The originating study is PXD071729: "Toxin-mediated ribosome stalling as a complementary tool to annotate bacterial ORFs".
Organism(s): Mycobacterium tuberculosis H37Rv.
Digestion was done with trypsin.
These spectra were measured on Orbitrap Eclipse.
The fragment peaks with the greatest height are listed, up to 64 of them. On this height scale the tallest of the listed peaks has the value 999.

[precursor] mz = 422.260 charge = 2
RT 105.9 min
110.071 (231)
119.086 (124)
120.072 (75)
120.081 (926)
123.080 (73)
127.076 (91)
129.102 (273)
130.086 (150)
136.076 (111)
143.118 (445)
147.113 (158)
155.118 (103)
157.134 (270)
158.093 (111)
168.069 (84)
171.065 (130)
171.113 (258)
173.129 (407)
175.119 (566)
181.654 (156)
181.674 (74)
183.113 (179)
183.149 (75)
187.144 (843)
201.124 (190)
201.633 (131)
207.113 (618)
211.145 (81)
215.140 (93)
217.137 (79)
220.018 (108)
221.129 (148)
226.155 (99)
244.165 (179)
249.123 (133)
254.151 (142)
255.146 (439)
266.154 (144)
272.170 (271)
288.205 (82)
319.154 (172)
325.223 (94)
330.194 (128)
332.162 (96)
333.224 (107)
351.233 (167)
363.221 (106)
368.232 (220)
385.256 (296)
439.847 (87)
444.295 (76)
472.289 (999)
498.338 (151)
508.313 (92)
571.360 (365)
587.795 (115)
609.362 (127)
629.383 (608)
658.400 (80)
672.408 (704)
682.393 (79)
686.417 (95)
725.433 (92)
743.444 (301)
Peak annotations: y1 = 175.119; y2 = 288.205; y3 = 385.256; y4 = 498.338; y5 = 629.383; b2 = 215.140; y1-NH3 = 158.093; y3-NH3 = 368.232; y6-NH3 = 725.433; y6-NH3(2+) = 363.221; a2 = 187.144
Match: TIMLPLR
Confidence: 0.90
Chemical formula: C38H70N10O9S; Calculated mass: 842.5048 Da; Share of listed intensity explained: 22%; Cleavages seen: 5 of 6; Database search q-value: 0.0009; Protein's organism: Mycobacterium tuberculosis; Order taken from the database: T1-I2
Another precursor seems to contribute: VATVSLPR/2 at m/z 421.76, with b2 = 171.113; y2 = 272.170; y4 = 472.289; y5 = 571.360; y6 = 672.408; y7 = 743.444